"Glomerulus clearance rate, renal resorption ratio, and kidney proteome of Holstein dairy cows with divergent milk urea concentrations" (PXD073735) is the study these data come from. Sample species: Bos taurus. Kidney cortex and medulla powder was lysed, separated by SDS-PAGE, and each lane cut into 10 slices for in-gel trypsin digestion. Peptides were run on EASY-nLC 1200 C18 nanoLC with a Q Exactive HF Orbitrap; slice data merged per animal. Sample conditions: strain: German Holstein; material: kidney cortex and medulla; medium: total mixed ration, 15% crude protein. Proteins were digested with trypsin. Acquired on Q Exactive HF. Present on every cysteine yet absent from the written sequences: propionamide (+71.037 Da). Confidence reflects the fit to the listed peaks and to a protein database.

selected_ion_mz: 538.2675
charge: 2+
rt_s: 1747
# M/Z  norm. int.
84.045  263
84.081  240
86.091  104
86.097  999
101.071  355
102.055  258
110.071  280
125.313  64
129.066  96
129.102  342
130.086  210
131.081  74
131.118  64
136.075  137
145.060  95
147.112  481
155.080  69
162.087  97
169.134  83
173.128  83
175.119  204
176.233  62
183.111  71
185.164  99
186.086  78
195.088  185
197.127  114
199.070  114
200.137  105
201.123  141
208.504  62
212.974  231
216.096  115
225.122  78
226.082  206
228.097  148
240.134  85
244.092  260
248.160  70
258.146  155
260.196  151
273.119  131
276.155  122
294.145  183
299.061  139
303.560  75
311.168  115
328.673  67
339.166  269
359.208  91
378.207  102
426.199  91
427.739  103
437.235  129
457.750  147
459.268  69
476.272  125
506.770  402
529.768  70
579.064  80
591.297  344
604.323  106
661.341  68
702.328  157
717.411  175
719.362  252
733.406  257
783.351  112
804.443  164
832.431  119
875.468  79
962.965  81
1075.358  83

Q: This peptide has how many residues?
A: A total of 9 residues.

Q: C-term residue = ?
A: Lysine (K).

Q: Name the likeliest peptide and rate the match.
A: ENLQDTVEK
Chance of being right: 99%
Competing matches: none

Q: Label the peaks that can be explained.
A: {"y1": 147.112, "y2": 276.155, "y4": 476.272, "y5": 591.297, "y6": 719.362, "y7": 832.431, "b2": 244.092, "y1-H2O": 129.102, "y1-NH3": 130.086, "y2-H2O": 258.146, "y6-NH3": 702.328, "b2-H2O": 226.082, "b3-H2O": 339.166, "b7-NH3": 783.351, "a1": 102.055, "a2": 216.096, "imm E-H2O": 84.045, "imm K-NH3": 84.081, "imm L/I": 86.097, "imm Q": 101.071}

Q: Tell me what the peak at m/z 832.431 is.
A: m/z 832.431 is labelled y7, which refers to the last 7 residues (LQDTVEK), charge 1+.

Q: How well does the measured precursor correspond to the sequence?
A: Since the calculated m/z is 538.2669, the error works out to +1.0 ppm.

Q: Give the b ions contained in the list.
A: b2.

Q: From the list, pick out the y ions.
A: y1, y2, y4, y5, y6 and y7.